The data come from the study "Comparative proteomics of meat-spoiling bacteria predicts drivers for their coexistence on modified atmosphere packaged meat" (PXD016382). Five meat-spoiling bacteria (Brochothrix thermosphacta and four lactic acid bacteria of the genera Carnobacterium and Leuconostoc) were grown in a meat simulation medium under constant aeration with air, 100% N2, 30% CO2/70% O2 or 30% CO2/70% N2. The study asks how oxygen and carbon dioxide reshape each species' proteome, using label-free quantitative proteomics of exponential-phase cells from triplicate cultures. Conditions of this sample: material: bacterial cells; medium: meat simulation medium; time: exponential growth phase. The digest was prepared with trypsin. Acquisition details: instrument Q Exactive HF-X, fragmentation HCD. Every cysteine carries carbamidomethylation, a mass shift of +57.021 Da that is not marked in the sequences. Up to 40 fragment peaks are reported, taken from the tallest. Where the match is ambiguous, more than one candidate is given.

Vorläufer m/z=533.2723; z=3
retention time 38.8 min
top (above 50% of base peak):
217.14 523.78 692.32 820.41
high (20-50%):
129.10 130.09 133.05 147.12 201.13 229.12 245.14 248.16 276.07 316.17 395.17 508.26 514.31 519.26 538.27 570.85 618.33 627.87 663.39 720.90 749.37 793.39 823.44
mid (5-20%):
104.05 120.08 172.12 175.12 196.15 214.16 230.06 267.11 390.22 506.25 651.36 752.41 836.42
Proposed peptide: EHQIIDGLGEEETK, near certain
Molecular formula: C67H108N18O27 | Cleavages seen: 8 of 13 | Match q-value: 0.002 | Taxon: Brochothrix thermosphacta | Neutral mass: 1596.795 Da | Order taken from the database: E1-H2, I5-G7, G9-E10
Fragment matches: 129.10 is y1-H2O+ | 130.09 is y1-NH3+ | 147.12 is y1+ | 248.16 is y2+ | 267.11 is b2+ | 395.17 is b3+ | 506.25 is y4+ | 508.26 is b4+ | 538.27 is b10-NH3++ | 692.32 is y6+ | 793.39 is b7+